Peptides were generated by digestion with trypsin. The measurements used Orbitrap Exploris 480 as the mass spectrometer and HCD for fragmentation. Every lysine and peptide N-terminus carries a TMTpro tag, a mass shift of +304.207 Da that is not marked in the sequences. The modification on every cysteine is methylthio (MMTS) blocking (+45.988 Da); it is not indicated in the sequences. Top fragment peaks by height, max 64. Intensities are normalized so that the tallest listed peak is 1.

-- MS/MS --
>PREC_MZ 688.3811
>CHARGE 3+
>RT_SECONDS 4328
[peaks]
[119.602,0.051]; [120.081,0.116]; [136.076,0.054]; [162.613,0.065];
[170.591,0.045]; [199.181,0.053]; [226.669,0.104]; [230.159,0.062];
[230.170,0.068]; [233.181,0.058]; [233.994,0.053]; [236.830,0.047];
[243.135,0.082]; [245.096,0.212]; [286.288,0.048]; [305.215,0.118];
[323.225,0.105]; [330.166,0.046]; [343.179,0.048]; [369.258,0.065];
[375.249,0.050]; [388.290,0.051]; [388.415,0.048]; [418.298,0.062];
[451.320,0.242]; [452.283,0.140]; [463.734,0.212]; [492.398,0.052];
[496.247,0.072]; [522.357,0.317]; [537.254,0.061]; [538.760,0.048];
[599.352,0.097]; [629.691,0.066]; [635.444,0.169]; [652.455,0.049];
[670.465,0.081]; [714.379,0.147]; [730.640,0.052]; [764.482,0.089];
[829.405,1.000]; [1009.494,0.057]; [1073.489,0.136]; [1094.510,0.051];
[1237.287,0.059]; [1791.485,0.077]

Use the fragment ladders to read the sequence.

From precursor m/z 688.3811 and charge 3+, the neutral mass comes to 2062.121 Da.

y fragments, read from the C-terminus, starting with one water and one proton (19.018):
y1 451.320: +432.302 = K(+304.21)
y2 522.357: +71.037 = A
y3 635.444: +113.087 = L/I
y4 764.482: +129.038 = E
MH+ exceeds the last y ion by 1298.65, corresponding to a stretch that the mass alone does not identify

With a proton (1.007) as the starting point, the b ladder from the N-terminus reads:
b1 452.283: +451.276 = F with the terminal +304.21
b2 599.352: +147.069 = F
b3 714.379: +115.027 = D
b4 829.405: +115.026 = D
b6 1073.489: +244.084 = a gap that could be D + E, or M(+15.99) + P

The complement of y 764.482 lies 226.17 from b 1073.489: tentatively L/I + L/I

So far the sequence reads FFDD{244.084}{226.17}ELAK, with masses in place of the unread parts. L = Leu or Ile.

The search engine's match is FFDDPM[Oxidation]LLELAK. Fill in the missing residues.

244.084: PM[Oxidation], 244.088 by calculation
226.17: LL, 226.168 by calculation
Peptide mass: 2062.131 Da (calculated).

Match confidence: confident
Interpreted peaks: 829.405 b(4), 522.357 y(2), 451.320 y(1), 245.096 int. PM[Oxidation], 635.444 y(3), 714.379 b(3), 452.283 b(1), 1073.489 b(6), 305.215 cleaved tag, 120.081 imm F, 599.352 b(2), 764.482 y(4), 243.135 int. LE, 1009.494 b(6)-CH4SO